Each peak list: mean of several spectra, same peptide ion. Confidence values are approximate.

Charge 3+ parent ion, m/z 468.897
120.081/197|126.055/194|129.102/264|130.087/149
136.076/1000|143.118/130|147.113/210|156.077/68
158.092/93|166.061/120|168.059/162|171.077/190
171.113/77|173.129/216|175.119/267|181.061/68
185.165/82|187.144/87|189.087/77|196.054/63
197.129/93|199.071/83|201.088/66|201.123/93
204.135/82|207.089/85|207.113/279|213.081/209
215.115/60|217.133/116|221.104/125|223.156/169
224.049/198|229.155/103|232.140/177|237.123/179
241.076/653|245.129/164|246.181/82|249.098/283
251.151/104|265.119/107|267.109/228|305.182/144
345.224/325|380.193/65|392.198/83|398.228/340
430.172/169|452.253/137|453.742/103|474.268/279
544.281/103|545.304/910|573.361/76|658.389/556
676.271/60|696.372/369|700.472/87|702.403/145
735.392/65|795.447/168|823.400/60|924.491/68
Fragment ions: 175.119 [y1+ +R], 232.140 [y2+ +G], 345.224 [y3+ +I], 474.268 [y4+ +E], 545.304 [y5+ +A], 658.389 [y6+ +I], 795.447 [y7+ +H], 398.228 [y7++], 924.491 [y8+ +E], 544.281 [y9++ +Y], 158.092 [y1-NH3+], 215.115 [y2-NH3+], 453.742 [y8-H2O++], 199.071 [b2-H2O+], 189.087 [a2+], 380.193 [int EHI], 430.172 [int YEH], 136.076 [Imm-Y]
First choice: ESTYEHIAEIGR 99%
Modified residues: none
Calculated monoisotopic mass: 1403.6681 Da
Share of listed intensity explained: 41%
Backbone bonds with an ion: 9 of 11
Stretches of unproven order: E1-T3

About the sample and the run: Source organism: Escherichia coli. These are HCD spectra.